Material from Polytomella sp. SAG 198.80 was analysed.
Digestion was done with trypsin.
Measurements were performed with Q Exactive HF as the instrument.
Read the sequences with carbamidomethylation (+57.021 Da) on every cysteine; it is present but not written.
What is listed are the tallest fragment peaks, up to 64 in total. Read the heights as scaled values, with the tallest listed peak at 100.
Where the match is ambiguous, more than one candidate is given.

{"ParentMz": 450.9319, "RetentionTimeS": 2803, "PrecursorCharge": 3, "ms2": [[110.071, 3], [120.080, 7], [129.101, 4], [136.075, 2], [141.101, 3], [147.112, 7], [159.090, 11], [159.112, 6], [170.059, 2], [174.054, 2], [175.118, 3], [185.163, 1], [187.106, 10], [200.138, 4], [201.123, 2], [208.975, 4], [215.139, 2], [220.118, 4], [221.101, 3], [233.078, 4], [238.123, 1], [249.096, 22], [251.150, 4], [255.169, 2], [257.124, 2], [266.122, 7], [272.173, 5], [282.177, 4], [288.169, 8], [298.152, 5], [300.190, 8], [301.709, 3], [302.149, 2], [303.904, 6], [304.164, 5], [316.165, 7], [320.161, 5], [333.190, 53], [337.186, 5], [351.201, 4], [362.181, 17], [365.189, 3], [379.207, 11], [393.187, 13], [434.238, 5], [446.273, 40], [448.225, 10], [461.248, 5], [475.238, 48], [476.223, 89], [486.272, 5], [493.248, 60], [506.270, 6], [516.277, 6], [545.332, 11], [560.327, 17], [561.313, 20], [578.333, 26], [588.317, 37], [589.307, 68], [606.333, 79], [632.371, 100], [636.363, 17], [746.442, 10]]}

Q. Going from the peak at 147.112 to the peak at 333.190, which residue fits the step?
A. For a gap of 186.078, the match is tryptophan (W), with residue mass 186.079.

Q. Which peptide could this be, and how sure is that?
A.
1) QHLNLLSVIWK	near certain

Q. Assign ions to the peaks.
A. {"y5": 632.371, "b4-NH3": 476.223, "b5": 606.333, "b5-NH3": 589.307, "b4": 493.248, "y2": 333.190, "b4-H2O": 475.238, "y3": 446.273, "b5-H2O": 588.317, "a5": 578.333, "b2-NH3": 249.096, "b3-NH3": 362.181, "b3": 379.207, "W immonium": 159.090, "int SV": 187.106, "int LSV": 300.190, "y1": 147.112, "b2": 266.122, "y2-NH3": 316.165, "int SV-CO": 159.112, "y1-H2O": 129.101, "int LSV-H2O": 282.177, "int HL": 251.150, "int HLN": 365.189, "H immonium": 110.071, "int LS": 201.123, "b4-H2O(2+)": 238.123}

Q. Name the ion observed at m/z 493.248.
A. It is b4 at m/z 493.248: the first 4 residues (QHLN), charge 1+.

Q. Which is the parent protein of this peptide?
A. Alpha-1,4 glucan phosphorylase (PPAR00522_LOCUS10682, A0A7S0V133, Polytomella parva), residues 620 to 630.

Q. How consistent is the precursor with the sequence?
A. From the calculated m/z, 450.9346, an error of -6.0 ppm follows.

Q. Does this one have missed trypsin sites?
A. The peptide contains none.